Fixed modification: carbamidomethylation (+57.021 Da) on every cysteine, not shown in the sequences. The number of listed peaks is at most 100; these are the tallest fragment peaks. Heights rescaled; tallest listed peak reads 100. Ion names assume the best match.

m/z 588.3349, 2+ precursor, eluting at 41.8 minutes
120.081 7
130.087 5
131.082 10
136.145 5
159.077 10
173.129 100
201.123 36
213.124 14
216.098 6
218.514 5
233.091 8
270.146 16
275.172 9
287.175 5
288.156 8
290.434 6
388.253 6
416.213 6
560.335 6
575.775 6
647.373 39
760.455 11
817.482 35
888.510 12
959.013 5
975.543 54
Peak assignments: 275.172 = y2, 388.253 = y3, 560.335 = y5, 647.373 = y6, 760.455 = y7, 817.482 = y8, 888.510 = y9, 975.543 = y10, 201.123 = b2, 288.156 = b3, 416.213 = b5, 130.087 = y1-NH3, 270.146 = b3-H2O, 173.129 = a2, 131.082 = internal SA-CO, 159.077 = internal SA, 216.098 = internal SAG
ID: SLSAGISTAIQK
Certainty: 99%
Other contenders: none in contention
Modified residues: none; Formula: C50H90N14O18; Calculated monoisotopic mass: 1174.6558 Da; Mass error: -0.4 ppm; Cleavages seen: 8 of 11; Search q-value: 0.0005; Organism: Aspergillus oryzae; Observed mass: 1174.655 Da; Cleavage: one end was not made by the enzyme; Stretches of unproven order: S1-L2, T8-A9, Q11-K12

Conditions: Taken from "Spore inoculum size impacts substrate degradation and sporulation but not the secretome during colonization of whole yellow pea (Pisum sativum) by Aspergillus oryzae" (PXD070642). Species in the dataset: Lathyrus oleraceus and Aspergillus oryzae RIB40. Recorded for this sample: material: aqueous extract of colonized pea; time: 7 days; medium: whole yellow pea (solid-state fermentation). Protease used: trypsin. These spectra were measured on Orbitrap Exploris 480.